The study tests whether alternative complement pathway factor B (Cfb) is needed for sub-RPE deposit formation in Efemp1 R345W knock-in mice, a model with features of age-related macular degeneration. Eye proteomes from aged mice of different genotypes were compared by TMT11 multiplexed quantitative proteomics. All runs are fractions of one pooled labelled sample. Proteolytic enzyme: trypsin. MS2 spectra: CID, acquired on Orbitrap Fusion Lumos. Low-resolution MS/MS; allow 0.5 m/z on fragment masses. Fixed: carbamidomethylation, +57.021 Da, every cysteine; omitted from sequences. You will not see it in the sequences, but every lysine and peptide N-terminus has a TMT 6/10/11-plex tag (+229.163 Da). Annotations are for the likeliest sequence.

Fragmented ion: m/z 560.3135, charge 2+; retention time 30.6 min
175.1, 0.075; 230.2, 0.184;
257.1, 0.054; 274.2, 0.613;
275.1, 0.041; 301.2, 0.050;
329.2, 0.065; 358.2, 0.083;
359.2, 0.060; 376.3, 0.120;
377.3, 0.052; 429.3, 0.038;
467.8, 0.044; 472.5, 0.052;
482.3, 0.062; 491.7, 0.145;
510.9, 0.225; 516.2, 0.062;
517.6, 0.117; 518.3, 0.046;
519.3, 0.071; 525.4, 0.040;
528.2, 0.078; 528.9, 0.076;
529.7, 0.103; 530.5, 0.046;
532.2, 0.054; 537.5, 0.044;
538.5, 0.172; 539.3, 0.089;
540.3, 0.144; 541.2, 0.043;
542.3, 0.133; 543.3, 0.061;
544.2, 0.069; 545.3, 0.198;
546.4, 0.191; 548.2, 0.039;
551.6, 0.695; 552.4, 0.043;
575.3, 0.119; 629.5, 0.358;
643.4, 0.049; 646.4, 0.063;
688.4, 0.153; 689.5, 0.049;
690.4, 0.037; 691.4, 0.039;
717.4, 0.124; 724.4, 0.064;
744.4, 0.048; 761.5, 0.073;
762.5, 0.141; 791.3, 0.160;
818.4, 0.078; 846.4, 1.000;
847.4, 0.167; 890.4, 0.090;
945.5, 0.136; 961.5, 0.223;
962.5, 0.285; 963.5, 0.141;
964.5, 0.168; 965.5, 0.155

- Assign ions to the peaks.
  y1 175.1 | y2-NH3 257.1 | y2 274.2 | a1 301.2 | b1 329.2 | b3 545.3 | parent-H2O++ 551.6 | y5 575.3 | b4 646.4 | b5 717.4 | y7 791.3 | a6 818.4 | b6 846.4 | b6 M+1 847.4 | b7 945.5

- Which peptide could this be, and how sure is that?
  VSETAEVR, probability 98%

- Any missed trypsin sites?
  No, none.